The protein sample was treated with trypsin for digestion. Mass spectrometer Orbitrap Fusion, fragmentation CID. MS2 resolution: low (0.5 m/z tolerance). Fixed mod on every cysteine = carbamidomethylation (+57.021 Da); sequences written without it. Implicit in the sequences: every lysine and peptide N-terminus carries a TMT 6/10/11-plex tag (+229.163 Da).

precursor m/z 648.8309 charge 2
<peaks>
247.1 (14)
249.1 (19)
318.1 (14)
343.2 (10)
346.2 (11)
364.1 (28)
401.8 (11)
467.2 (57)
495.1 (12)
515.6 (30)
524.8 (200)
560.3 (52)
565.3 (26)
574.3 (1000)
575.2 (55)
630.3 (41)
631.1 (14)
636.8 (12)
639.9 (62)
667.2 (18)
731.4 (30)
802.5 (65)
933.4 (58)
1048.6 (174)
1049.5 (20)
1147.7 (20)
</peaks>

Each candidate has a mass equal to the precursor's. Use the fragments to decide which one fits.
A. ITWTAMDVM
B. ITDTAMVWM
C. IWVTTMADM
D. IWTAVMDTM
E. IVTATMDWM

Choose A, ITWTAMDVM. Match counts for b and y ions: 11 for A, 4 for B, 3 for C, 4 for D and 2 for E.

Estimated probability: 99%
Assigned peaks: 249.1: y2 | 343.2: b1 | 364.1: y3 | 524.8: b7 2+ | 630.3: b3 | 639.9: p-H2O 2+ | 731.4: b4 | 802.5: b5 | 933.4: b6 | 1048.6: b7 | 1049.5: b7 isotope | 1147.7: b8